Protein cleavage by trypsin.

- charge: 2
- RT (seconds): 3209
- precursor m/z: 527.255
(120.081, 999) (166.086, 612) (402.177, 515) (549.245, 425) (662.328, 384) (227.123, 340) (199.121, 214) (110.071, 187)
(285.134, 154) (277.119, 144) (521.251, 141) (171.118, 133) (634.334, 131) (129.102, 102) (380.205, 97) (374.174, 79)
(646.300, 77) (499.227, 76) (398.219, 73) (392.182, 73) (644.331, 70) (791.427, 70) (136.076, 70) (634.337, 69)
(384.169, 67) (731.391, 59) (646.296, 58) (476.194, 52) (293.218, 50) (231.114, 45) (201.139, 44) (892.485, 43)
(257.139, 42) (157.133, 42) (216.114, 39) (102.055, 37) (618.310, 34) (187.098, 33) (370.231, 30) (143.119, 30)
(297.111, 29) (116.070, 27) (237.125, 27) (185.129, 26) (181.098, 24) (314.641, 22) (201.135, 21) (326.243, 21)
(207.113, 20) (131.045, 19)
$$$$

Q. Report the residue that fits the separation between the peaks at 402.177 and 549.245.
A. The gap is 147.068, which matches phenylalanine (F), residue mass 147.068.

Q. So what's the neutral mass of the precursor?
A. The expression (m/z − 1.00728) × 2 evaluates to 1052.495 Da.

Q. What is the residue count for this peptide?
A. 8 residues in total.

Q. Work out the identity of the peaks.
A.
immonium F: 120.081
y1: 166.086
b3: 402.177
b4: 549.245
b5: 662.328
immonium H: 110.071
int HF: 285.134
y2-H2O: 277.119
a4: 521.251
a5: 634.334
y3-H2O: 374.174
int HFL: 398.219
y3: 392.182
immonium Y: 136.076
b3-H2O: 384.169
int HF-CO: 257.139
immonium E: 102.055
a2: 237.125

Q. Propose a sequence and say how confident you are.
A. TYHFLPEF
Confidence: fairly confident
Could also be: none in contention

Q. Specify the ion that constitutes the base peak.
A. The signal at m/z 120.081 corresponds to immonium F, namely the immonium ion of phenylalanine.

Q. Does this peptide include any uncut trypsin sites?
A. Zero missed sites.